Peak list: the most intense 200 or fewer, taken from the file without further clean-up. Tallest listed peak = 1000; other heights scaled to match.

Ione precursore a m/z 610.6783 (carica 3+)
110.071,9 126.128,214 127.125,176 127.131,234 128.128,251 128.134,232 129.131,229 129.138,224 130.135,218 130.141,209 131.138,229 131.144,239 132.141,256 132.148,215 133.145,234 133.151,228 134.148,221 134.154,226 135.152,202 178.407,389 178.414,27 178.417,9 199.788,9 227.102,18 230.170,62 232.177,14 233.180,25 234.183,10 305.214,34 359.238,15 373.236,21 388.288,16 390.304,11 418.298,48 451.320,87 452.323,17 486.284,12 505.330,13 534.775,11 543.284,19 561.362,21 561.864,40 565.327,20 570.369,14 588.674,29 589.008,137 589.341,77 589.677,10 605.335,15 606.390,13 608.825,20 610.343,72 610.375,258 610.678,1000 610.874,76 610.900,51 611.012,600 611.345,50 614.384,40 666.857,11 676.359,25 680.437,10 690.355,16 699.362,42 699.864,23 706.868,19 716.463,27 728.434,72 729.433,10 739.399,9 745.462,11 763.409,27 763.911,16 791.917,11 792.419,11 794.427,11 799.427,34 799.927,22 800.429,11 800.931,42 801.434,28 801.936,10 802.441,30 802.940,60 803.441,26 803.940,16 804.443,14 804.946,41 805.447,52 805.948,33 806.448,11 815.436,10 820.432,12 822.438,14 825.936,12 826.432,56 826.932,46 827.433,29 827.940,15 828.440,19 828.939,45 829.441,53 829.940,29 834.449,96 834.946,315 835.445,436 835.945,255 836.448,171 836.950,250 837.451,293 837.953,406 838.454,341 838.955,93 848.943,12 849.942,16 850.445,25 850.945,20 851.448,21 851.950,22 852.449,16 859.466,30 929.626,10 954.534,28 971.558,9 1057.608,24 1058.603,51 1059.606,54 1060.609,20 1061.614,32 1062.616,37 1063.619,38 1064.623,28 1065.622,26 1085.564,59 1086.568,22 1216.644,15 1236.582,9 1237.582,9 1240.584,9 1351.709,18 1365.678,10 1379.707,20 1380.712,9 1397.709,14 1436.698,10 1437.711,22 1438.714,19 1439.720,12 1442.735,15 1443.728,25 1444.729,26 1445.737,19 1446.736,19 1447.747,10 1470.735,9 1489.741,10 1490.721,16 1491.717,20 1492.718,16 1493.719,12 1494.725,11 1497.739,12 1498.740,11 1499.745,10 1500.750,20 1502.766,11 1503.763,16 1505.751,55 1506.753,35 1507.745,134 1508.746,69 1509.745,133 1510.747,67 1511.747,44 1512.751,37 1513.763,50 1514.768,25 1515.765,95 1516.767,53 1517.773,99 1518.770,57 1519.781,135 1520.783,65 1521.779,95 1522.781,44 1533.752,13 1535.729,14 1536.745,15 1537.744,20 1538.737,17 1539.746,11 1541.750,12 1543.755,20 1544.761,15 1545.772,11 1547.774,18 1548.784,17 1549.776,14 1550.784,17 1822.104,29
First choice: [TMTpro]-LGNRPEMNYK[TMTpro] (strong, 90%)
Molecular formula: C68[13C]14H134N18[15N]4O22S
Precursor mass error: +0.9 ppm
Share of listed intensity explained: 46%
Backbone bonds with an ion: 6 of 9
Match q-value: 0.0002
Protein: Phosphorylated adapter RNA export protein (PHAX, Q9H814)
Residues: 207-216
Protein's organism: Homo sapiens
Identified fragments:
- 126.128: tag reporter
- 127.125: tag reporter
- 127.131: tag reporter
- 128.128: tag reporter
- 128.134: tag reporter
- 129.131: tag reporter
- 129.138: tag reporter
- 130.135: tag reporter
- 130.141: tag reporter
- 131.138: tag reporter
- 131.144: tag reporter
- 132.141: tag reporter
- 132.148: tag reporter
- 133.145: tag reporter
- 133.151: tag reporter
- 134.148: tag reporter
- 134.154: tag reporter
- 135.152: tag reporter
- 305.214: intact tag
- 373.236: b(4)^2
- 390.304: a(1)
- 418.298: b(1)
- 451.320: y(1)
- 452.323: y(1) 13C
- 486.284: b(6)^2
- 534.775: y(6)-NH3^2
- 543.284: y(6)^2
- 608.825: b(8)^2
- 610.678: p^3
- 611.012: p^3 13C
- 611.345: p^3 13C2
- 614.384: y(2)
- 690.355: b(9)^2
- 706.868: y(9)^2
- 728.434: y(3)
- 729.433: y(3) 13C
- 745.462: b(4)
- 859.466: y(4)
- 954.534: b(6)-NH3
- 971.558: b(6)
- 1085.564: y(6)
- 1086.568: y(6) 13C
- 1216.644: b(8)
- 1351.709: a(9)
- 1379.707: b(9)
- 1380.712: b(9) 13C

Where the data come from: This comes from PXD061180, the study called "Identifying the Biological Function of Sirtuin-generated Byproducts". The specimen is from Homo sapiens. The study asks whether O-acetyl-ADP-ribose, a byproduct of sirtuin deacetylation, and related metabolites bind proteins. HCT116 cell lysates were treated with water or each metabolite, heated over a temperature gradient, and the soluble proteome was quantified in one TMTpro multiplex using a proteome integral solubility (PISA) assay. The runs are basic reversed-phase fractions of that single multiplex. Sample details: strain: HCT116; material: cell lysate; extract: soluble fraction after 48-58 °C heat gradient; multiplexed treatments: water control, O-acetyl-ADP-ribose, ADP-ribose, nicotinamide, NAD, AMP (1 mM each). Proteins were cut into peptides with trypsin. Acquisition details: instrument Orbitrap Fusion Lumos, fragmentation HCD.